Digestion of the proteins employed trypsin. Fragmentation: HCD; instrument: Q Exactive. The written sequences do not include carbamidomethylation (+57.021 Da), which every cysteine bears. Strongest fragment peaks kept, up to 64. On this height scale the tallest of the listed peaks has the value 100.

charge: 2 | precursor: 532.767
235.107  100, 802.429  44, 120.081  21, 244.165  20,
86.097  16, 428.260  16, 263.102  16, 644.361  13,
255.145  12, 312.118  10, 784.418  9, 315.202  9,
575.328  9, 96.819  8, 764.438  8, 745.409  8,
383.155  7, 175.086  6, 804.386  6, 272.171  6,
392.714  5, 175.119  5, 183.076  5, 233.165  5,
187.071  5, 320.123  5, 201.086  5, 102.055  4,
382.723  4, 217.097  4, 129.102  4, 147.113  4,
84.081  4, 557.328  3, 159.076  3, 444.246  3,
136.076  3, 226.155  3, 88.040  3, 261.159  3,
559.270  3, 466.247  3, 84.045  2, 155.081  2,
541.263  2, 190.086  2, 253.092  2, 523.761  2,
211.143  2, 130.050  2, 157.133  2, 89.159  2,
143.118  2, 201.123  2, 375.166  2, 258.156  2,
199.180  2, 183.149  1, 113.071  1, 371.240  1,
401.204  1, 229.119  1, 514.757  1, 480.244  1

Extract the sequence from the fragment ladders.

Charge 2+ and m/z 532.767 put the neutral mass of the precursor at 1063.519 Da.

y fragments, read from the C-terminus, starting with one water and one proton (19.018):
y1 147.113: +128.095 = K
y2 244.165: +97.052 = P
y3 315.202: +71.037 = A
y4 444.246: +129.044 = E
y5 557.328: +113.082 = L/I
y6 644.361: +87.033 = S
y7 745.409: +101.048 = T
y8 802.429: +57.020 = G
Interval from the last y ion to the full peptide (MH+): 262.10 = possibly D + F, or M + M (order not shown)

Starting from a proton (1.007), the b series reads from the N-terminus:
b2 263.102: +262.095 = possibly D + F, or M + M (order not shown)
b3 320.123: +57.021 = G

What the steps support is [262.095]GTSLEAPK; they leave the rest open. L stands for leucine or isoleucine, which have the same mass.

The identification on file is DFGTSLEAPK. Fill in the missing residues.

262.095 = DF (calculated 262.095)
The whole peptide comes to 1063.519 Da, against 1063.519 measured.

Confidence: firm, 99%
Ion assignments:
| m/z | ion |
|---|---|
| 84.045 | E-H2O immonium |
| 84.081 | K-NH3 immonium |
| 86.097 | L/I immonium |
| 88.040 | a_1 |
| 102.055 | E immonium |
| 120.081 | F immonium |
| 129.102 | y_1-H2O |
| 147.113 | y_1 |
| 159.076 | int(GT) |
| 183.076 | int(EA-H2O) |
| 201.086 | int(EA) |
| 201.123 | int(SL) |
| 226.155 | y_2-H2O |
| 235.107 | a_2 |
| 244.165 | y_2 |
| 263.102 | b_2 |
| 315.202 | y_3 |
| 320.123 | b_3 |
| 392.714 | y_8-H2O++ |
| 401.204 | int(SLEA) |
| 444.246 | y_4 |
| 466.247 | y_9-H2O++ |
| 523.761 | p-H2O++ |
| 557.328 | y_5 |
| 644.361 | y_6 |
| 745.409 | y_7 |
| 784.418 | y_8-H2O |
| 802.429 | y_8 |